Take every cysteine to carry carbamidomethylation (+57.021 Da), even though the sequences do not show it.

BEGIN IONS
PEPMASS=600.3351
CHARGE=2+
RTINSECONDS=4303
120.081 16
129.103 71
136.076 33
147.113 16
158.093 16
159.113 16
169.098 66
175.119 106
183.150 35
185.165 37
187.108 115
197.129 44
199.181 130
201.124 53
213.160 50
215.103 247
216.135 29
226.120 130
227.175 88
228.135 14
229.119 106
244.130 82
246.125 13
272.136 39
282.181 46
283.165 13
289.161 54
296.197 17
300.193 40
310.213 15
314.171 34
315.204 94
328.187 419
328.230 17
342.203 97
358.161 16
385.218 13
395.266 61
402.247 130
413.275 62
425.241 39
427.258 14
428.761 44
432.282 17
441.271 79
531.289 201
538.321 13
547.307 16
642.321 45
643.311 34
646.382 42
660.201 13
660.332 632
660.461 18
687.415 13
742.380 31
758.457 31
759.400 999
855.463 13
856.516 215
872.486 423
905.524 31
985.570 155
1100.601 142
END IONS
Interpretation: VDLLVEELNR - 99%
Modified residues: none
Monoisotopic mass: 1198.6558 Da
From protein: Transcription-repair-coupling factor (mfd, Q181A0)
Neutral mass: 1198.656 Da
Annotation: y1-NH3 158.093, y1 175.119, int LV-CO 185.165, a2 187.108, int LL-CO 199.181, int DL-CO 201.124, int LV 213.160, b2 215.103, int LL 227.175, int LN 228.135, int DL 229.119, y2-NH3 272.136, y2 289.161, a3 300.193, b3 328.187, int DLL 342.203, int VEE 358.161, y3-NH3 385.218, y3 402.247, a4 413.275, b4 441.271, y4 531.289, y5-H2O 642.321, y5-NH3 643.311, y5 660.332, y6-NH3 742.380, y6 759.400, y7-NH3 855.463, y7 872.486, y8 985.570, y9 1100.601
Likely also present: VSGVPIVDLATK (2+), giving y1 147.113, b3 244.130, y4 432.282, y5 547.307, y6 646.382, y8 856.516

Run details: The sample analysed here came from Clostridioides difficile 630. Sample conditions: strain: 630; material: spores; extract: total spore proteins, urea 8 M. The digest was prepared with trypsin. Peptides were fragmented with HCD and the spectra were recorded on Q Exactive HF.